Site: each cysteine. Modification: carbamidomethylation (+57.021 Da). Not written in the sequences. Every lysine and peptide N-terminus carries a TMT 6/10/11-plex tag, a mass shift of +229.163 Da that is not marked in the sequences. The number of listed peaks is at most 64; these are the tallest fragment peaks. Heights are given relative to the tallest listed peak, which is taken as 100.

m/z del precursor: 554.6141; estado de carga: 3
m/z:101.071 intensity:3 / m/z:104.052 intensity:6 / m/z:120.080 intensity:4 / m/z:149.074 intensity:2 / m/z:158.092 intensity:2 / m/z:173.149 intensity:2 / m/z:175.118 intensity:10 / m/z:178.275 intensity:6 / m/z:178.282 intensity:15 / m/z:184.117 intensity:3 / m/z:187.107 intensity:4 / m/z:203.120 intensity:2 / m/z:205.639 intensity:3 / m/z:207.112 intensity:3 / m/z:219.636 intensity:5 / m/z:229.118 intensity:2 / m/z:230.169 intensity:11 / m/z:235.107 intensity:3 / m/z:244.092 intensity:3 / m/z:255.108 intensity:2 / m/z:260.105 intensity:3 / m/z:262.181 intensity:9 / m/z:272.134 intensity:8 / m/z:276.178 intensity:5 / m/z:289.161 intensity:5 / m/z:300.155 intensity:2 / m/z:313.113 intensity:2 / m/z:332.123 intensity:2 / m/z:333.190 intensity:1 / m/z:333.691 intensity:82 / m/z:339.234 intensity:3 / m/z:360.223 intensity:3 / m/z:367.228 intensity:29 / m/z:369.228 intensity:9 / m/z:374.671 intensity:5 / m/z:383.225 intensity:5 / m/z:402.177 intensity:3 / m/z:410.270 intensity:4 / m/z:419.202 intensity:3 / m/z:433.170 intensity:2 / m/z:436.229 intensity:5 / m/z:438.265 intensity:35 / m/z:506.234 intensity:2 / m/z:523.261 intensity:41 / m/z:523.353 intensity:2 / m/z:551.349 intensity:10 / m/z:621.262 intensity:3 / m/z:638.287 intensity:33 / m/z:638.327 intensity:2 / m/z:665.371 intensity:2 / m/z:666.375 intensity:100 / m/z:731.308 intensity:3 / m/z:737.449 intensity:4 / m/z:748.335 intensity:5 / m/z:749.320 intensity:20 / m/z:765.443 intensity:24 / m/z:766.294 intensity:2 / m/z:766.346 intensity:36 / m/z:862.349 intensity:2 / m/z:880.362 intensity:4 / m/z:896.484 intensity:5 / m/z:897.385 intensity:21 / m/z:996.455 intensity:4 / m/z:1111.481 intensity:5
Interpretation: HALDVMQDSFNR (confidence 99%)
Mods: only the fixed ones; Calculated mass: 1660.8194 Da; Matched intensity: 88%; Cleavages seen: 11 of 11; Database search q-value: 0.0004; Measured neutral mass: 1660.820 Da
Fragment matches:
  101.071 immonium Q
  104.052 immonium M
  120.080 immonium F
  158.092 y1-NH3
  175.118 y1
  184.117 b1²⁺
  207.112 int(SF-CO)
  219.636 b2²⁺
  229.118 int(LD)
  230.169 whole tag
  235.107 int(SF)
  244.092 int(QD)
  260.105 int(MQ)
  272.134 y2-NH3
  276.178 b3²⁺
  289.161 y2
  300.155 int(ALD)
  333.691 b4²⁺
  339.234 a1
  367.228 b1
  374.671 y6-H2O²⁺
  383.225 b5²⁺
  410.270 a2
  419.202 y3-NH3
  436.229 y3
  438.265 b2
  506.234 y4-NH3
  523.261 y4
  523.353 a3
  551.349 b3
  621.262 y5-NH3
  638.287 y5
  666.375 b4
  737.449 a5
  748.335 y6-H2O
  749.320 y6-NH3
  765.443 b5
  766.346 y6
  880.362 y7-NH3
  896.484 b6
  897.385 y7
  996.455 y8
  1111.481 y9

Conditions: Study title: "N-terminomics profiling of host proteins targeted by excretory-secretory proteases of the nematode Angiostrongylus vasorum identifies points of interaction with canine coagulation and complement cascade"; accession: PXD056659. The study covers Canis lupus familiaris and Angiostrongylus vasorum. Digestion was done with trypsin. MS/MS on Orbitrap Fusion Lumos, fragmentation by HCD.